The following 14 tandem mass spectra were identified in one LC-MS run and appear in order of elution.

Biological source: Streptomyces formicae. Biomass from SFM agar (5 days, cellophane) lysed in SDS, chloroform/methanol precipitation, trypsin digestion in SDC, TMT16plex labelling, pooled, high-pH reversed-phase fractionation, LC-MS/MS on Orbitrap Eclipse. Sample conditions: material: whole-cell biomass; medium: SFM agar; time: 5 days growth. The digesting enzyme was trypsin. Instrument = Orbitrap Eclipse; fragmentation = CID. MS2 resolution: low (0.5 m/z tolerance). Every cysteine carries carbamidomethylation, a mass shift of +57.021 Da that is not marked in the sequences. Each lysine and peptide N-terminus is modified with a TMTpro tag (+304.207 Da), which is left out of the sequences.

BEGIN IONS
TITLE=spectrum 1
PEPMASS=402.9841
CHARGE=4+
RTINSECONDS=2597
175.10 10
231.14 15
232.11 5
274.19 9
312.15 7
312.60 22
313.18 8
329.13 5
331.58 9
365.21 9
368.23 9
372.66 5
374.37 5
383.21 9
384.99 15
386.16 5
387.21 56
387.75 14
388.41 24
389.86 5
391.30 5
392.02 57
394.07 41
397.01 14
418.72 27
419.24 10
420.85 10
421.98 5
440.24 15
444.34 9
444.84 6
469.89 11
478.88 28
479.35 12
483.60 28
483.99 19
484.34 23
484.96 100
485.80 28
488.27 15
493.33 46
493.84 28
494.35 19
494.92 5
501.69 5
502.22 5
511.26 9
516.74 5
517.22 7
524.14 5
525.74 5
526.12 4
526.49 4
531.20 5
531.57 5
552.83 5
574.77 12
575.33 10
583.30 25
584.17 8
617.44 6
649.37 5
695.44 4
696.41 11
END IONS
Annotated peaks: 175.10: y(1), 274.19: y(2), 387.21: y(3), 488.27: y(4), 617.44: y(5), 444.84: y(7)^2, 493.33: y(8)^2, 574.77: y(9)^2, 231.14: b(1)^2, 418.72: b(4)^2
Top candidate: RYPDRETLVR
Reliability: confident, 99%

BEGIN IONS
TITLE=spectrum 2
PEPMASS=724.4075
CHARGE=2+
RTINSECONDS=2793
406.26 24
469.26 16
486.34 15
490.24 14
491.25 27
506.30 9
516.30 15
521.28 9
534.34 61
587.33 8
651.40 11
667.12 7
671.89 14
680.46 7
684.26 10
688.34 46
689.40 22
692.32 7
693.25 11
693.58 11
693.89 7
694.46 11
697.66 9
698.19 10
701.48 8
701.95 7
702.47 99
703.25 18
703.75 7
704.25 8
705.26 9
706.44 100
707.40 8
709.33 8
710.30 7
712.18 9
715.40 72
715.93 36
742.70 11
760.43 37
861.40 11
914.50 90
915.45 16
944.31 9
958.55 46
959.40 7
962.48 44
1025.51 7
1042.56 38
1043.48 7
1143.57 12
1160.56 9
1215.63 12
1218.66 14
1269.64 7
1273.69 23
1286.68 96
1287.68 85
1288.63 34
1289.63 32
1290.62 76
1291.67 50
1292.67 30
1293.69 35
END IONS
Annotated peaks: 486.34: y(4), 587.33: y(5), 688.34: y(6), 914.50: y(8), 1042.56: y(9), 406.26: b(1), 534.34: b(2), 760.43: b(4), 861.40: b(5), 962.48: b(6), 1160.56: b(8), 1273.69: b(9), 469.26: y(4)-17, 1025.51: y(9)-17, 516.30: b(2)-18, 1143.57: b(8)-17, 506.30: a(2), 715.40: p-18^2, 689.40: y(6) iso1, 915.45: y(8) iso1, 1043.48: y(9) iso1
Top candidate: TQPETTPTLR
Reliability: confident, 99%

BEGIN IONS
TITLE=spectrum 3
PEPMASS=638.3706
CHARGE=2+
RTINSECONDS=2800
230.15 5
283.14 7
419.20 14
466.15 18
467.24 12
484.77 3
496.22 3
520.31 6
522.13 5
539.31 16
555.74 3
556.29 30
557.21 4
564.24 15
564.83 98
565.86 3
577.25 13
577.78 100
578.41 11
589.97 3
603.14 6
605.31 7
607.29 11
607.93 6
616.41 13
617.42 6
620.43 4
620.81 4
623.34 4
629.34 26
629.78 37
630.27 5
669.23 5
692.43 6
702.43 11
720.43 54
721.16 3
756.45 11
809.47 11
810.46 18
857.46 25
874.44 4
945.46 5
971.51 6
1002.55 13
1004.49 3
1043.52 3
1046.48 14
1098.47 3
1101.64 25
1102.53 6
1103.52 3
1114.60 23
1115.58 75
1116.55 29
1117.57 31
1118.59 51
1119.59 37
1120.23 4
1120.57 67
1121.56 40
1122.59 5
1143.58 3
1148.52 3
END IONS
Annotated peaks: 230.15: y(4)^2, 556.29: y(5), 756.45: y(7), 857.46: y(8), 419.20: b(1), 520.31: b(2), 607.29: b(3), 720.43: b(4), 874.44: b(6), 1002.55: b(7), 1101.64: b(8), 539.31: y(5)-17, 702.43: b(4)-18, 692.43: a(4), 629.78: p-18^2, 557.21: y(5) iso1, 1102.53: b(8) iso1
Top candidate: NTSLPGQVR
Reliability: confident, 99%

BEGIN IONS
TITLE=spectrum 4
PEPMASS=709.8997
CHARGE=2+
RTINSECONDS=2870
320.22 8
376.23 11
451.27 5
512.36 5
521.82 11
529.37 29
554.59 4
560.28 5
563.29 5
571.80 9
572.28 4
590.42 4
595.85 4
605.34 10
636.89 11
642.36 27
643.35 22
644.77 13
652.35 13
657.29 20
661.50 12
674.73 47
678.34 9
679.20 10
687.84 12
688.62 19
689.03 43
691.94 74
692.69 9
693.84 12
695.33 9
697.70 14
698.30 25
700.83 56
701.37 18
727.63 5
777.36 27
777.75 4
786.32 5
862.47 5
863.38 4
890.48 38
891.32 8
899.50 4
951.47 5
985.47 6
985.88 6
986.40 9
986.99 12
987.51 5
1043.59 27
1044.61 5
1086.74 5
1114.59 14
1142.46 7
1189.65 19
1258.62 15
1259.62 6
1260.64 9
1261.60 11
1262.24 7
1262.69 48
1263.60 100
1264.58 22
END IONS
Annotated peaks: 529.37: y(5), 642.36: y(6), 899.50: y(8), 986.40: y(9), 1043.59: y(10), 376.23: b(1), 777.36: b(5), 890.48: b(6), 987.51: b(7), 1086.74: b(8), 512.36: y(5)-17, 862.47: a(6), 700.83: p-18^2, 891.32: b(6) iso1, 1044.61: y(10) iso1
Top candidate: AGSQEIPVSAR
Reliability: confident, 99%

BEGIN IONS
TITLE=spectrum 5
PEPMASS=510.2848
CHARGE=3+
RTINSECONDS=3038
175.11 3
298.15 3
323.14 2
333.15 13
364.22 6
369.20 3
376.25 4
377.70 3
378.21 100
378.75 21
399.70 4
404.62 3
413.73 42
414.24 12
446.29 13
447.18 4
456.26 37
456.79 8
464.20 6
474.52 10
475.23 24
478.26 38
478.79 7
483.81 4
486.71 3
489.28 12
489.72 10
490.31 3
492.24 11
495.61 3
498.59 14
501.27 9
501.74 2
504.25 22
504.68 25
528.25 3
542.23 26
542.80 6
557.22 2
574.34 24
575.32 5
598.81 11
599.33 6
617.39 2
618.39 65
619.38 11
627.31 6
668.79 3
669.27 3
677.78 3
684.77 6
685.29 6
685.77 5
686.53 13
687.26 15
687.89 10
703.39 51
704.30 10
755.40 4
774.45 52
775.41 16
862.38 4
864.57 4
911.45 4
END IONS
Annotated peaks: 175.11: y(1), 333.15: y(3), 446.29: y(4), 574.34: y(5), 703.39: y(6), 774.45: y(7), 911.45: y(8), 456.26: y(8)^2, 376.25: b(1), 489.28: b(2), 618.39: b(3), 755.40: b(4), 378.21: b(4)^2, 413.73: b(5)^2, 478.26: b(6)^2, 542.23: b(7)^2, 598.81: b(8)^2, 627.31: b(9)^2, 677.78: b(10)^2, 504.68: p-18^3, 447.18: y(4) iso1, 575.32: y(5) iso1, 619.38: b(3) iso1, 704.30: y(6) iso1, 775.41: y(7) iso1
Top candidate: ALEHAEQLGTR
Reliability: confident, 99%

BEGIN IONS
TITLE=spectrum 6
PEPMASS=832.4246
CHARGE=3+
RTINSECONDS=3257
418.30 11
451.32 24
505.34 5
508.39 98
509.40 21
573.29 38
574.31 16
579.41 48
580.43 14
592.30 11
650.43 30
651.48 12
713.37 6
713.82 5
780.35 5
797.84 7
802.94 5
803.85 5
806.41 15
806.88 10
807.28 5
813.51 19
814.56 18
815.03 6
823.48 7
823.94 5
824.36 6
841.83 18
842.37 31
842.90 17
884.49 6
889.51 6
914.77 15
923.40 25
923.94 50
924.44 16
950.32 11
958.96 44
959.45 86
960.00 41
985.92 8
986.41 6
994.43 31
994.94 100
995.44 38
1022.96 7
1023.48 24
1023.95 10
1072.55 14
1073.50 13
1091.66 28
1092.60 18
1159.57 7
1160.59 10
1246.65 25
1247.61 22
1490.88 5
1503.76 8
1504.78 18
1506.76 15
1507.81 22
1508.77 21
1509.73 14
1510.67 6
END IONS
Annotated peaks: 451.32: y(1), 508.39: y(2), 579.41: y(3), 650.43: y(4), 813.51: y(5), 884.49: y(6), 889.51: b(7), 713.37: b(12)^2, 806.41: b(14)^2, 842.37: b(15)^2, 923.40: b(16)^2, 959.45: b(17)^2, 994.94: b(18)^2, 1023.48: b(19)^2, 509.40: y(2) iso1, 580.43: y(3) iso1, 651.48: y(4) iso1
Top candidate: GPGTSGQTSGQYDAAYAAGK
Reliability: fairly confident, 90%

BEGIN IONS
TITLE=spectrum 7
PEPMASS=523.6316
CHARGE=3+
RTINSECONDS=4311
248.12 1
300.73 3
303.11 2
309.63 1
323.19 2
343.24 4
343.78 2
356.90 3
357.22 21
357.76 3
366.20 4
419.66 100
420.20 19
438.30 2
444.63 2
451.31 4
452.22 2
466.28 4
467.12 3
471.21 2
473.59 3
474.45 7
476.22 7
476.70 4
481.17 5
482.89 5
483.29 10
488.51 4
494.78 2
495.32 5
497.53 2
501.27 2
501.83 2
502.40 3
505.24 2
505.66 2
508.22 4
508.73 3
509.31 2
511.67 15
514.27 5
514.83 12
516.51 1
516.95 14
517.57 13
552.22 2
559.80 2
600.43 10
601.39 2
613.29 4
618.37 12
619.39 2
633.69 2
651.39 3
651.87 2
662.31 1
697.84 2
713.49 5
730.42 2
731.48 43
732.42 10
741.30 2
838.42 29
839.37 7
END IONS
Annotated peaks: 466.28: y(4), 613.29: y(5), 741.30: y(6), 838.42: y(7), 419.66: y(7)^2, 476.22: y(8)^2, 618.37: b(3), 731.48: b(4), 600.43: b(3)-18, 713.49: b(4)-18, 601.39: b(3)-18 iso1, 619.39: b(3) iso1, 732.42: b(4) iso1, 839.37: y(7) iso1
Top candidate: VLTLPQM[Oxidation]YGAR
Reliability: confident, 99%

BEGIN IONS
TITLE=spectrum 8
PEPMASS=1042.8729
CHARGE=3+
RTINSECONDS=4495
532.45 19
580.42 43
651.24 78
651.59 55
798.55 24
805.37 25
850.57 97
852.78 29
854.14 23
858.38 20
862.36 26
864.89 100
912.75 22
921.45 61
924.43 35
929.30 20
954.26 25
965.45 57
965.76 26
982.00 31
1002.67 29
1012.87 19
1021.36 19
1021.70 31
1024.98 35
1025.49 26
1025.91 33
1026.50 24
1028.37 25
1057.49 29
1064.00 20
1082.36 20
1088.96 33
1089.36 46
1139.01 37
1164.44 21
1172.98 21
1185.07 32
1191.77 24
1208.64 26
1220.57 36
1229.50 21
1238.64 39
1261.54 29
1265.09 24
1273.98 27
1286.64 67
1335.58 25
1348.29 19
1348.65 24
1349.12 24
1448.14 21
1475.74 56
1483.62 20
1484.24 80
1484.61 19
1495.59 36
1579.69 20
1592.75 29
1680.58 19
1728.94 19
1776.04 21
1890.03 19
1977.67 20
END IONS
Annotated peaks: 580.42: y(2), 651.24: y(3), 1021.70: y(7), 1220.57: y(9), 1335.58: y(10), 1139.01: y(19)^2, 850.57: b(5), 965.45: b(6), 1348.65: b(10), 954.26: b(15)^2, 1089.36: b(18)^2, 1238.64: b(21)^2, 1265.09: b(22)-18^2
Top candidate: SPVYVDPQASDQLSDAQADALAEK
Reliability: fairly confident, 90%

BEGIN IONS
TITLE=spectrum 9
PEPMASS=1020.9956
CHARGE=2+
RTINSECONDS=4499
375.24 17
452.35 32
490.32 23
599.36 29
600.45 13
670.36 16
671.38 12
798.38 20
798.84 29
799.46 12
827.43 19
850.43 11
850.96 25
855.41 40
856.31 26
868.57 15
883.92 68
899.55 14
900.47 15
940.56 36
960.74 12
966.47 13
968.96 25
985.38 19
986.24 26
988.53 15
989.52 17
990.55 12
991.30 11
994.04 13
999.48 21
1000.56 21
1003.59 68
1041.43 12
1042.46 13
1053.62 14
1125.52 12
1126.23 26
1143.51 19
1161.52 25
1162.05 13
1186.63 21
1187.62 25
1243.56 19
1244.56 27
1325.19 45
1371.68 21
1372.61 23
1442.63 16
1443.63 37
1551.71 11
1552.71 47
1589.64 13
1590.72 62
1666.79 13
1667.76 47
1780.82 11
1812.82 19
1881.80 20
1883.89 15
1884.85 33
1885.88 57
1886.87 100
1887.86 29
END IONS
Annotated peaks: 375.24: y(3), 490.32: y(4), 855.41: y(7), 1041.43: y(9), 1243.56: y(11), 1371.68: y(12), 1442.63: y(13), 1589.64: y(14), 452.35: b(1), 599.36: b(2), 670.36: b(3), 798.38: b(4), 899.55: b(5), 1000.56: b(6), 1186.63: b(8), 1551.71: b(11), 1666.79: b(12), 966.47: y(8)-18, 1125.52: y(10)-17, 600.45: b(2) iso1, 856.31: y(7) iso1
Top candidate: FFAQTTGESYDDISR
Reliability: confident, 99%

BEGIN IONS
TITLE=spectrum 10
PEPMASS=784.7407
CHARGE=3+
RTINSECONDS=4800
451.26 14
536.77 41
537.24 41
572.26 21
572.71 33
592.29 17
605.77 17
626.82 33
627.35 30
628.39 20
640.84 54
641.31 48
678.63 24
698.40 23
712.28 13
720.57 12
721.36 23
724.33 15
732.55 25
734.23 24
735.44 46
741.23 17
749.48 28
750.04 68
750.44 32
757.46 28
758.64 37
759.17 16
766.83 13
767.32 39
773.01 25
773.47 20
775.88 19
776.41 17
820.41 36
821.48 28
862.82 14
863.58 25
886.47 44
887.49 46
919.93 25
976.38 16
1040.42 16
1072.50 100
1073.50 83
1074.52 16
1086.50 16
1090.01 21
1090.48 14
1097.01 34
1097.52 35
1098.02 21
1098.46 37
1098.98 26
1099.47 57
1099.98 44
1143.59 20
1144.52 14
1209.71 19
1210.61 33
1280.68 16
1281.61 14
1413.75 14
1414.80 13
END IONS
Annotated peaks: 628.39: y(5), 757.46: y(6), 886.47: y(7), 1209.71: y(9), 605.77: y(9)^2, 698.40: y(11)^2, 767.32: y(12)^2, 721.36: b(3), 820.41: b(4), 1143.59: b(7), 572.71: b(7)^2, 862.82: b(11)^2, 919.93: b(12)^2, 1090.01: b(15)^2, 536.77: y(8)^2 or b(6)^2, 640.84: y(10)^2 or b(8)^2, 1072.50: y(8) or b(6), 1280.68: y(10) or b(8), 1144.52: b(7) iso1
Top candidate: ETWVHDAHWEELIQVR
Reliability: confident, 99%

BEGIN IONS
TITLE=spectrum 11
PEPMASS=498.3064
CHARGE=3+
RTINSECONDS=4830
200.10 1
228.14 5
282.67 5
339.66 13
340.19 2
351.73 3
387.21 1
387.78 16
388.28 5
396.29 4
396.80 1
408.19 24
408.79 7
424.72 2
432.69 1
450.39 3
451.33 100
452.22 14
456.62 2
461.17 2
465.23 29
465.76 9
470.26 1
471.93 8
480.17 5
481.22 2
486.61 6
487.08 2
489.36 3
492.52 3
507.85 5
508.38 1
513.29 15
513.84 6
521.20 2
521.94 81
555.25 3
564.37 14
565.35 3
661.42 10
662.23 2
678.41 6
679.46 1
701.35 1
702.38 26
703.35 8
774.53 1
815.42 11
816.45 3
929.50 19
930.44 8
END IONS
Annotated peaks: 451.33: y(1), 564.37: y(2), 282.67: y(2)^2, 678.41: y(3), 339.66: y(3)^2, 396.29: y(4)^2, 555.25: b(2), 702.38: b(3), 815.42: b(4), 408.19: b(4)^2, 929.50: b(5), 465.23: b(5)^2, 521.94: b(6)^2, 661.42: y(3)-17, 513.29: b(6)-18^2 or b(6)-17^2, 452.22: y(1) iso1, 565.35: y(2) iso1, 662.23: y(3)-17 iso1, 679.46: y(3) iso1, 703.35: b(3) iso1, 816.45: b(4) iso1, 930.44: b(5) iso1
Top candidate: SYFLNIK
Reliability: confident, 99%

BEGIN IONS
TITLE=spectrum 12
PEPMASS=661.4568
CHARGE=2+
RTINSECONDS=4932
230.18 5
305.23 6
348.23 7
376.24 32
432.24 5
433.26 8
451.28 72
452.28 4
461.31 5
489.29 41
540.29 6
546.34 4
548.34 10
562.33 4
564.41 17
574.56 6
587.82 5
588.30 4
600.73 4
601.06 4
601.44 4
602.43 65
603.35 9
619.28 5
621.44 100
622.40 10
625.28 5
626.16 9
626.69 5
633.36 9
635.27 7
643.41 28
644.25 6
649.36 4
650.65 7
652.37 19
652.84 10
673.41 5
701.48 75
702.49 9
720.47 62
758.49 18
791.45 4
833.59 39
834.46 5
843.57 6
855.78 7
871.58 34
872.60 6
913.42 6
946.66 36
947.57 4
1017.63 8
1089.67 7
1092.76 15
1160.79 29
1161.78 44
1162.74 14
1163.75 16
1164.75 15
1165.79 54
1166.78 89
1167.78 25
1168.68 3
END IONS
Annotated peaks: 451.28: y(1), 564.41: y(2), 621.44: y(3), 720.47: y(4), 833.59: y(5), 946.66: y(6), 376.24: b(1), 489.29: b(2), 602.43: b(3), 701.48: b(4), 758.49: b(5), 871.58: b(6), 433.26: y(1)-18, 546.34: y(2)-18, 348.23: a(1), 461.31: a(2), 574.56: a(3), 843.57: a(6), 652.37: p-18^2, 452.28: y(1) iso1, 603.35: b(3) iso1, 622.40: y(3) iso1, 702.49: b(4) iso1, 834.46: y(5) iso1, 872.60: b(6) iso1, 947.57: y(6) iso1
Top candidate: ALLVGLK
Reliability: confident, 99%

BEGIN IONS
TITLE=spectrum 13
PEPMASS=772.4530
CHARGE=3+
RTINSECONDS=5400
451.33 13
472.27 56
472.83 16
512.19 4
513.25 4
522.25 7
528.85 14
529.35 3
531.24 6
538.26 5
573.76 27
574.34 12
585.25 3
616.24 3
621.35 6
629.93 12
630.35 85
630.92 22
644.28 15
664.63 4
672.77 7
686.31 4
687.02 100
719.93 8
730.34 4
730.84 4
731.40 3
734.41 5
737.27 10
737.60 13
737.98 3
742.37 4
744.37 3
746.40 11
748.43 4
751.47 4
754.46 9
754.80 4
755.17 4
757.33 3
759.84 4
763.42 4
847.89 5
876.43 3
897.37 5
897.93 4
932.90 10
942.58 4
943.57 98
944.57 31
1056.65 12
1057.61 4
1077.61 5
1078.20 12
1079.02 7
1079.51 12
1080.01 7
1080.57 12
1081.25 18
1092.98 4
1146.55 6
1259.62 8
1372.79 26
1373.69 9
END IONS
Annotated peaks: 451.33: y(1), 522.25: y(2), 943.57: y(6), 472.27: y(6)^2, 1056.65: y(7), 528.85: y(7)^2, 763.42: y(12)^2, 538.26: b(8)^2, 1146.55: b(9), 573.76: b(9)^2, 1259.62: b(10), 630.35: b(10)^2, 1372.79: b(11), 687.02: b(11)^2, 932.90: b(16)^2, 754.46: y(12)-18^2, 944.57: y(6) iso1, 1373.69: b(11) iso1
Top candidate: LDAGELDGAILPPNLAK
Reliability: fairly confident, 90%

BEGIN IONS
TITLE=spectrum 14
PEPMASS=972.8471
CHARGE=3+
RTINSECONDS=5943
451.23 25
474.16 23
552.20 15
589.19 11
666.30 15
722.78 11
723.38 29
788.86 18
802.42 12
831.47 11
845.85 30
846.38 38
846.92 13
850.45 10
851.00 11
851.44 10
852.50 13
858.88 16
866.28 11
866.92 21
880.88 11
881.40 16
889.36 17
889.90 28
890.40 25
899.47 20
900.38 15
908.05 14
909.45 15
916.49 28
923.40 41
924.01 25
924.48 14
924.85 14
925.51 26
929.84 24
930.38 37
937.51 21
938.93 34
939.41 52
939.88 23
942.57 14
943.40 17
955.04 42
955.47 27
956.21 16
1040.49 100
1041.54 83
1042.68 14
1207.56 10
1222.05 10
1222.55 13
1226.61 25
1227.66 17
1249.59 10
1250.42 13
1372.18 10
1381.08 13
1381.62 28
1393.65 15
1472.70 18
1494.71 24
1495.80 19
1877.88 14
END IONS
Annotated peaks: 474.16: y(4), 589.19: y(5), 943.40: y(8), 1040.49: y(9), 1226.61: y(11), 1472.70: y(13), 666.30: b(10)^2, 722.78: b(11)^2, 788.86: b(12)^2, 846.38: b(13)^2, 889.90: b(14)^2, 939.41: b(15)^2, 1222.55: b(20)^2, 1372.18: b(23)^2, 925.51: y(8)-18, 955.47: y(18)-18^2, 930.38: b(15)-18^2 or b(15)-17^2, 1041.54: y(9) iso1, 1227.66: y(11) iso1
Top candidate: DRVPCGVSVGIMDSVPQLLDAVER
Reliability: fairly confident, 90%